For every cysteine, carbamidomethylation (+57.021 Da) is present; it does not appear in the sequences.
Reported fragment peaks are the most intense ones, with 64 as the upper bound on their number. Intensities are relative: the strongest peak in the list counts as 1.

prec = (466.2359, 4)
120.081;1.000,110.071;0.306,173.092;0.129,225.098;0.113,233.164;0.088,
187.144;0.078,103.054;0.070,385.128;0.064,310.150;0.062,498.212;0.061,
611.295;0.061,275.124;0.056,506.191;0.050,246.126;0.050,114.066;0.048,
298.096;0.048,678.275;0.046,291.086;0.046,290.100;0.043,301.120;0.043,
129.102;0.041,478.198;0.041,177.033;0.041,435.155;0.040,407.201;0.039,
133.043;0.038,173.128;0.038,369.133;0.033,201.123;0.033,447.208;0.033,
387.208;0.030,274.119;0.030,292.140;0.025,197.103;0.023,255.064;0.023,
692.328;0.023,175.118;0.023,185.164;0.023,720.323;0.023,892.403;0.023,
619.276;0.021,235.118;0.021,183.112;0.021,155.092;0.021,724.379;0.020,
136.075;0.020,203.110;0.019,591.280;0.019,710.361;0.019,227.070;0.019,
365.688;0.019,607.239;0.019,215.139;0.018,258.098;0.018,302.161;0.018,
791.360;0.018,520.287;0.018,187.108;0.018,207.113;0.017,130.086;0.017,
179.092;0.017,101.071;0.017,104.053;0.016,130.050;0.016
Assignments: immonium H 110.071, immonium F 120.081, immonium C(cam) 133.043, y2 173.092, int. LS-CO 173.128, int. LS-H2O 183.112, int. TL-CO 187.144, int. SH-CO 197.103, int. LS 201.123, int. TL 215.139, int. SH 225.098, a2 233.164, int. HP 235.118, int. CL-CO 246.126, int. CL 274.119, int. HH 275.124, y3-H2O 292.140, int. HC 298.096, y3 310.150, int. ACH 369.133, int. SHC 385.128, int. CLL 387.208, int. CHH 435.155, y4 447.208, int. LSHC 498.212, int. ACHH 506.191, y5 607.239, y6 678.275, y7 791.360, y8 892.403
Peptide call: FLSHCLLVTLACHHPG
ID confidence: 90%
Precursor error: +0.9 ppm
Intensity explained: 73%
Cleavages seen: 7 of 15
Neutral mass: 1860.914 Da
Peptide ends: one end was not made by the enzyme

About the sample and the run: Origin (species): Rattus norvegicus. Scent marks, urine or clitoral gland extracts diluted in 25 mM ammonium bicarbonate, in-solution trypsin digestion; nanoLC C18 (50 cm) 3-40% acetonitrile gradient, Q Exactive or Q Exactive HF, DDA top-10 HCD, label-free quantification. Sample conditions: method: nanoLC-MS/MS, data-dependent acquisition, label-free. The peptides result from digestion with trypsin.